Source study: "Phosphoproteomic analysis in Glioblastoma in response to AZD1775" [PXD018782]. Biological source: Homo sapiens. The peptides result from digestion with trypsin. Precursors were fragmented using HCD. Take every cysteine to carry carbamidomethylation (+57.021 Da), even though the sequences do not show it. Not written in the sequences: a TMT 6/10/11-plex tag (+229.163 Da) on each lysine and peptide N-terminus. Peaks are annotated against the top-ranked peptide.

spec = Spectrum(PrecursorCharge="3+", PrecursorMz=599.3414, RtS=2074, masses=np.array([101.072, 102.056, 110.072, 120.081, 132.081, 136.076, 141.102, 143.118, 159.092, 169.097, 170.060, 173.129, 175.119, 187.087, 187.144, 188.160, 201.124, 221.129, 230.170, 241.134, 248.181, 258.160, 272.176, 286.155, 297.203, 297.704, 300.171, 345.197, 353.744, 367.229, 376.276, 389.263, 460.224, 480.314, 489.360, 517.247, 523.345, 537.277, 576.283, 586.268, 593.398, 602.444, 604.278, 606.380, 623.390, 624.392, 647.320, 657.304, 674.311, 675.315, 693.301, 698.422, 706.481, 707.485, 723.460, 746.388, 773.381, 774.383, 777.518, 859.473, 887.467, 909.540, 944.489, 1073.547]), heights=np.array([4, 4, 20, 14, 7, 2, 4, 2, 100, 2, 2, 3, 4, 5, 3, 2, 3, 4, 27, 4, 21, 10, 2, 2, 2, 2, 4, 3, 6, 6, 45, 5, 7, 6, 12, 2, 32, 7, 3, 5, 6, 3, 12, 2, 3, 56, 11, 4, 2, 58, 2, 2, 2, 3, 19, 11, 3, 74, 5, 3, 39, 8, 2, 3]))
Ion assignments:
  120.081 Imm-F
  159.092 Imm-W
  173.129 VT-CO internal
  201.124 VT internal
  230.170 whole tag
  258.160 WV-CO internal
  272.176 IW-CO internal
  286.155 WV internal
  300.171 IW internal
  345.197 b(1)
  376.276 y(1)
  460.224 b(2)
  517.247 b(3)
  523.345 y(2)
  576.283 a(4)
  586.268 b(4)-H2O
  604.278 b(4)
  606.380 y(3)-H2O
  624.392 y(3)
  647.320 a(5)
  657.304 b(5)-H2O
  675.315 b(5)
  723.460 y(4)
  746.388 a(6)
  774.383 b(6)
  859.473 a(7)
  887.467 b(7)
  909.540 y(5)
  1073.547 b(8)
Leading candidate: DDGSAVIWVTFK
Confidence: high
PTMs: only the fixed ones | Formula: C78[13C]8H132N16[15N]2O23 | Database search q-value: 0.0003 | Protein match: Coactosin-like protein (COTL1, Q14019) | Location: 19-30 | Order not shown by the fragments: none